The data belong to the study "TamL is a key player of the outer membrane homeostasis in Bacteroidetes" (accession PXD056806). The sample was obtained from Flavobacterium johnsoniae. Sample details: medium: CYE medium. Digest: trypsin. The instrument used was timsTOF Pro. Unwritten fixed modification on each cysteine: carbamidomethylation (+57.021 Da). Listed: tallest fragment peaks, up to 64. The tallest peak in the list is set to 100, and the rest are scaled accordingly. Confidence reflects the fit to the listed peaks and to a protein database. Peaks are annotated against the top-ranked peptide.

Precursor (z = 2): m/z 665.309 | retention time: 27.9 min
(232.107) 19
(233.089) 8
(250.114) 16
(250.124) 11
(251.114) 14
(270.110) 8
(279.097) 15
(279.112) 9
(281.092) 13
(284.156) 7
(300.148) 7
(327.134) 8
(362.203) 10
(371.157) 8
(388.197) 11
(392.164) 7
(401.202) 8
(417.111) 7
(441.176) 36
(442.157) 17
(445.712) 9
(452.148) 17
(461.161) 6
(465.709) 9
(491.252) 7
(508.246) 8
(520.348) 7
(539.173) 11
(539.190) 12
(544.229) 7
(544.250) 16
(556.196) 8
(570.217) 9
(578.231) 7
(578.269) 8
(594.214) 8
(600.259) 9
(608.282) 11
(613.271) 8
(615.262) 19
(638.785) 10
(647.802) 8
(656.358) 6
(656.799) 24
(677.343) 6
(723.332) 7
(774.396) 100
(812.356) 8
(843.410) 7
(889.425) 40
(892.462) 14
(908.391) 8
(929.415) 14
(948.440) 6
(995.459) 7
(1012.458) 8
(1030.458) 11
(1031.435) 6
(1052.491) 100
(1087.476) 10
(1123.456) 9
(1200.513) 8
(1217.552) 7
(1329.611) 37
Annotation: y3+ +TNK (362.203), y4+ +E (491.252), y5+ +S (578.269), y6+ +V (677.343), y7+ +P (774.396), y8+ +D (889.425), y9+ +Y (1052.491), y10++ +Y (608.282), b3+ +NYY (441.176), b4+ +D (556.196), b4-NH3+ (539.173), a2+ (250.114), precursor-NH3++ (656.799), int. YD (279.097), int. YY (327.134), int. YYD (442.157)
Possible identities:
  NYYDPVSETNK (90%)
PTMs: none
Elemental formula: C58H84N14O22
Cleavages seen: 8 of 10
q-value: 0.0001
Organism: Flavobacterium johnsoniae
Residues the ladder does not order: T9-K11